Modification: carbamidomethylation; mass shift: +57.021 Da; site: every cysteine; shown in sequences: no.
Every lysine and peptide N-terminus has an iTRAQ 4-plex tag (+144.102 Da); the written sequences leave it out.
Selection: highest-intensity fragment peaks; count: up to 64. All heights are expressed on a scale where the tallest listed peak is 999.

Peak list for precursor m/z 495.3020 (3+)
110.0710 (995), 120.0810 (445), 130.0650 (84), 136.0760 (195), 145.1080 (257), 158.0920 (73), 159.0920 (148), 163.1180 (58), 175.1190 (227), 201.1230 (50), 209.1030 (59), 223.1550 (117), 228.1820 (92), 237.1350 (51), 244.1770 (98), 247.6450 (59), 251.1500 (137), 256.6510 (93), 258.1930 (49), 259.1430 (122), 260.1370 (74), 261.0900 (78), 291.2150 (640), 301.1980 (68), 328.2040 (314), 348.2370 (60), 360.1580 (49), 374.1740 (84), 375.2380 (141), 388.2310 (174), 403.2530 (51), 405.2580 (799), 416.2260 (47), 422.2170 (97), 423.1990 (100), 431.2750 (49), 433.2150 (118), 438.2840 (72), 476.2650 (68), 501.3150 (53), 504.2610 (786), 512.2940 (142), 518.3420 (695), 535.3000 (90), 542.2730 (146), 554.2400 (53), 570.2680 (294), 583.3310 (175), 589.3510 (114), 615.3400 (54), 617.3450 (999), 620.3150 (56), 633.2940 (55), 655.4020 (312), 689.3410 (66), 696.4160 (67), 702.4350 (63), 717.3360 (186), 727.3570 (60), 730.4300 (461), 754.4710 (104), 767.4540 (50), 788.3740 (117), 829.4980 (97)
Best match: VMELLVHLNK
Assignment confidence: confident, 99%
Close rivals: none in contention
PTMs: only the fixed ones | Formula: C62[13C]6H118N16[15N]2O16S | Calculated mass: 1482.8836 Da | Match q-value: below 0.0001 | Protein: Proteasome adapter and scaffold protein ECM29 (Ecpas, Q6PDI5) | Position in protein: 52-61 | Organism: Mus musculus | Stretches of unproven order: M2-E3
Ions assigned: 110.0710 is Imm-H, 145.1080 is whole tag, 223.1550 is internal HL-CO, 237.1350 is internal VH, 244.1770 is b1, 251.1500 is internal HL, 261.0900 is internal ME, 291.2150 is y1, 328.2040 is y4++, 374.1740 is internal MEL, 388.2310 is y2-NH3, 405.2580 is y2, 476.2650 is a3, 501.3150 is y3-NH3, 504.2610 is b3, 518.3420 is y3, 589.3510 is a4, 617.3450 is b4, 655.4020 is y4, 702.4350 is a5, 730.4300 is b5, 754.4710 is y5, 829.4980 is b6

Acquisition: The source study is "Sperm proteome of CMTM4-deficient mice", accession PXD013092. Source species: Mus musculus. Experimental condition: material: sperm; itraq mix: Cmtm4 knockout and wild type. Cleavage enzyme: trypsin. Measurements were performed with Q Exactive as the instrument.